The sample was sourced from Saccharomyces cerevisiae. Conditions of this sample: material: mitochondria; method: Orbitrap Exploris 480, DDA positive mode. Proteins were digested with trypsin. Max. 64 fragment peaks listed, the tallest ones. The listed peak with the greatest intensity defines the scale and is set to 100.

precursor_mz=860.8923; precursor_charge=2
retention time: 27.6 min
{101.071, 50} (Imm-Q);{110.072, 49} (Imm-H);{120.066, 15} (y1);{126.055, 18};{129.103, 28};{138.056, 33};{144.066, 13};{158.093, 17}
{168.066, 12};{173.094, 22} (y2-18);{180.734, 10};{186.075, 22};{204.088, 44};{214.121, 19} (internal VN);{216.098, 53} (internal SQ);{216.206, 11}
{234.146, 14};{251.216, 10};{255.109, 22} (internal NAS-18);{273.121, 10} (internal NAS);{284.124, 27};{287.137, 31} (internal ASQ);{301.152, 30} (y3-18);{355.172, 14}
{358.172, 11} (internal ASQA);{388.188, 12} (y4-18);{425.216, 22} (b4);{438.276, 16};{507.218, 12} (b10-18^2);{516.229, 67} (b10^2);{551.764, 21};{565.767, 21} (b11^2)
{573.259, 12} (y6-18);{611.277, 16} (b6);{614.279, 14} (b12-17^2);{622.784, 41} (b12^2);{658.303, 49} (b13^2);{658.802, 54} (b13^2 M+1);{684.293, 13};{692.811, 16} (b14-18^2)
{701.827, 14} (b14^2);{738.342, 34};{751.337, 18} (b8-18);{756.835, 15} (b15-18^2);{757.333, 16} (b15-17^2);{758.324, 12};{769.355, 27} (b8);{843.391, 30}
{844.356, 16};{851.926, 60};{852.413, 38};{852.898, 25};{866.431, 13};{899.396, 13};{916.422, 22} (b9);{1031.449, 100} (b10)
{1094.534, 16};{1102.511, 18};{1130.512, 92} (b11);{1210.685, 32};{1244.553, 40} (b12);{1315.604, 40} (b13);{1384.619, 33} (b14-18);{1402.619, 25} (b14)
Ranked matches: {"STVHGEGTFDVNASQAT": "99%"}
Modifications: none; Formula: C71H109N21O29; Monoisotopic mass: 1719.7700 Da; Mass error: +0.0 ppm; Matched intensity: 63%; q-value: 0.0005; Precursor neutral mass: 1719.770 Da; Peptide ends: one end was not made by the enzyme; Stretches of unproven order: S1-H4, G5-E6, G7-T8, Q15-A16